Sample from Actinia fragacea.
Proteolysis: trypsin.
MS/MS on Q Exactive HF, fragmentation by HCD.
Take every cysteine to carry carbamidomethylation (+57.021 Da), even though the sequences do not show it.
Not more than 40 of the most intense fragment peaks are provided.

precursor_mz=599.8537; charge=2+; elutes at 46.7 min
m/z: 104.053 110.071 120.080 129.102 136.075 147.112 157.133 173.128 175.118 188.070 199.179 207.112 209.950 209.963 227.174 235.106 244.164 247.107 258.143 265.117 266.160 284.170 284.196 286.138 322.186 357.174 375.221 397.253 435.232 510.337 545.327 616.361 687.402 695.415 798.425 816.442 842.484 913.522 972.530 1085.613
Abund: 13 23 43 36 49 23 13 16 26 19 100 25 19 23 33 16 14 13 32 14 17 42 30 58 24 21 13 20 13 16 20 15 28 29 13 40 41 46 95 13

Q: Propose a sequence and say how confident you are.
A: ILGVEAAGIVEK [0.99]

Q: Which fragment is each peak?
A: 147.112: y1, 375.221: y3, 545.327: y5, 616.361: y6, 687.402: y7, 816.442: y8, 972.530: y10, 1085.613: y11, 227.174: b2, 284.196: b3, 129.102: y1-H2O, 258.143: y2-H2O, 798.425: y8-H2O, 199.179: a2
Apparently also in the isolation window: DGLAFNAIIHK, 2+, precursor 599.83. Ions: 284.170: y2, 286.138: b3, 357.174: b4, 397.253: y3, 510.337: y4, 695.415: y6, 842.484: y7, 913.522: y8